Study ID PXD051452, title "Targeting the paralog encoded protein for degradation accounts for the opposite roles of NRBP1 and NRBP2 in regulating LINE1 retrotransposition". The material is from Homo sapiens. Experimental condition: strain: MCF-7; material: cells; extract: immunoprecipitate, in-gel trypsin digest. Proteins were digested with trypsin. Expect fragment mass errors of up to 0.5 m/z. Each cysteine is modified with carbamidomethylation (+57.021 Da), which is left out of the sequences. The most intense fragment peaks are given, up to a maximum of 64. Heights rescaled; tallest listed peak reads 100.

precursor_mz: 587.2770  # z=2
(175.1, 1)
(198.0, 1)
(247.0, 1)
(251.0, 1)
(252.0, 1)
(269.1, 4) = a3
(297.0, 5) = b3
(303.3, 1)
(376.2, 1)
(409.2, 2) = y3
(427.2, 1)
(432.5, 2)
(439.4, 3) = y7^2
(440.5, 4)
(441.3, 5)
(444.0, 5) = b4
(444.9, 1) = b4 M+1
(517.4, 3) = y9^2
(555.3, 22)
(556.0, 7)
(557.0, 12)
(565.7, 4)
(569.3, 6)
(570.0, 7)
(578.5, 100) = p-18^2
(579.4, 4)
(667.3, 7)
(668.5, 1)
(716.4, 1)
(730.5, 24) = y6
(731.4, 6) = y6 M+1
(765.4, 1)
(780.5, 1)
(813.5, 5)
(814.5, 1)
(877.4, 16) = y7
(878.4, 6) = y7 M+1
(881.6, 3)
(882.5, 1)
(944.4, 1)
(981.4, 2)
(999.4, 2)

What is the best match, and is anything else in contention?
- (+26)-NGVM(ox)PSHFSR	high

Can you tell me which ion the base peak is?
m/z 578.5 = p-18^2; the whole peptide after loss of water.

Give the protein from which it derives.
Small ribosomal subunit protein eS19 (RPS19, P39019), residues 85 to 94.

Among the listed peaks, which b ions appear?
b3 and b4.

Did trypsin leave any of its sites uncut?
Count: 0.